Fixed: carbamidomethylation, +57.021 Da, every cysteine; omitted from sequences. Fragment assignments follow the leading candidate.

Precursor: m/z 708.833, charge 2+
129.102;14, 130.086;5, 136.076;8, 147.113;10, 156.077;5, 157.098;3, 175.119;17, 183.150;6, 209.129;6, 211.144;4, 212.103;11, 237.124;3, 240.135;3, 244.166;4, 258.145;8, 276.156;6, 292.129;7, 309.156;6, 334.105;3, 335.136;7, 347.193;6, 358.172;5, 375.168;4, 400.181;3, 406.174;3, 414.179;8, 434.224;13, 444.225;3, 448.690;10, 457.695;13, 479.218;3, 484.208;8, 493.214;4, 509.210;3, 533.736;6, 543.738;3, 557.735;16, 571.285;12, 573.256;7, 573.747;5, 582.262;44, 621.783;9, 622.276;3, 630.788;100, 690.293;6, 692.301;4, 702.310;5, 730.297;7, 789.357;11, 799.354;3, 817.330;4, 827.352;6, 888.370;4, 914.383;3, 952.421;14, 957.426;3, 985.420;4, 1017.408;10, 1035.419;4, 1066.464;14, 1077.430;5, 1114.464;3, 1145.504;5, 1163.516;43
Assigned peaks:
147.113: y(1)
276.156: y(2)
347.193: y(3)
434.224: y(4)
571.285: y(5)
789.357: y(7)
952.421: y(8)
1066.464: y(9)
533.736: y(9)^2
1163.516: y(10)
582.262: y(10)^2
630.788: y(11)^2
157.098: b(1)
130.086: y(1)-17
258.145: y(2)-18
1145.504: y(10)-18
573.256: y(10)-18^2
573.747: y(10)-17^2
621.783: y(11)-18^2
622.276: y(11)-17^2
129.102: a(1)
212.103: int PN
309.156: int PPN
375.168: int PNY
690.293: int PPNYSM
730.297: int PNYSMH
136.076: imm. Y
First choice: (carb)-LPPNYSMHSAEK, high, 99%
From protein: Dedicator of cytokinesis protein 8 (DOCK8, Q8NF50); Protein positions: 693-704; Neutral mass: 1415.651 Da

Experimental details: organism=Homo sapiens. Digestion protease: trypsin. Tandem mass spectra were obtained by HCD.